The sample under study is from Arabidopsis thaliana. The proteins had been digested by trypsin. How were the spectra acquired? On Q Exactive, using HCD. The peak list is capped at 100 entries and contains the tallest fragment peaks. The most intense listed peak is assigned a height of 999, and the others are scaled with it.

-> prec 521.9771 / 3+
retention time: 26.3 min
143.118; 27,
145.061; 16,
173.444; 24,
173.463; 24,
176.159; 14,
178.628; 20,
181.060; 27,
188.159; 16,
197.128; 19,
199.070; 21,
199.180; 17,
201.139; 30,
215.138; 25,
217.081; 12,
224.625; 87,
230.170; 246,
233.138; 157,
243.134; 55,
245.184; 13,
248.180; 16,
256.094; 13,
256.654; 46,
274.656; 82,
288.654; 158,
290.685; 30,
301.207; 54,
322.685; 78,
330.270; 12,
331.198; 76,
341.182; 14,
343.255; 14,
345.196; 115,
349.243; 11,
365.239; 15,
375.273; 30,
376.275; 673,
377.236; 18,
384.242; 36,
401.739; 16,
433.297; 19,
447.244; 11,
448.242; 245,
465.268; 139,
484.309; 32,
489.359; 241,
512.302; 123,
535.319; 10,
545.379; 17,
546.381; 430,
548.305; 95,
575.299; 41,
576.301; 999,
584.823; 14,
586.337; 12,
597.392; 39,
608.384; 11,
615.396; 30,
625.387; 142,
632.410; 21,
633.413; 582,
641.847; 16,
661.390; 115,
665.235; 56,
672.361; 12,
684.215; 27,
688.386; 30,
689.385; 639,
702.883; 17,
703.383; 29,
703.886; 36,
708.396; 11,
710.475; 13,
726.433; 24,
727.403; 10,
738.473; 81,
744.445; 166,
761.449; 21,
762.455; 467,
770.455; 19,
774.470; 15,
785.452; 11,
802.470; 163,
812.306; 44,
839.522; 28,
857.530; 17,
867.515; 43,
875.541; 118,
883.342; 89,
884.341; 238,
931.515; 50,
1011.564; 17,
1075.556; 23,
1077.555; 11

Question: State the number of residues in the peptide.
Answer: It has 10 residues.

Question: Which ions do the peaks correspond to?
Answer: 376.275 (y1), 489.359 (y2), 245.184 (y2(2+)), 546.381 (y3), 633.413 (y4), 762.455 (y5), 875.541 (y6), 301.207 (b1), 448.242 (b2), 576.301 (b3), 689.385 (b4), 802.470 (b5), 931.515 (b6), 1075.556 (b8), 615.396 (y4-H2O), 744.445 (y5-H2O), 857.530 (y6-H2O), 384.242 (b2-CH4SO), 512.302 (b3-CH4SO), 625.387 (b4-CH4SO), 672.361 (b4-NH3), 738.473 (b5-CH4SO), 867.515 (b6-CH4SO), 1011.564 (b8-CH4SO), 548.305 (a3), 661.390 (a4), 774.470 (a5), 145.061 (internal-SG), 199.070 (internal-ES-H2O), 215.138 (internal-LE-CO), 217.081 (internal-ES), 243.134 (internal-LE), 230.170 (cleaved tag)

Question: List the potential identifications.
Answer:
1. [+229.1629]-AM[+15.9949]QLLESGLK[+229.1629], probability 0.99

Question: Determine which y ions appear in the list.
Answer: y1, y2, y3, y4, y5 and y6.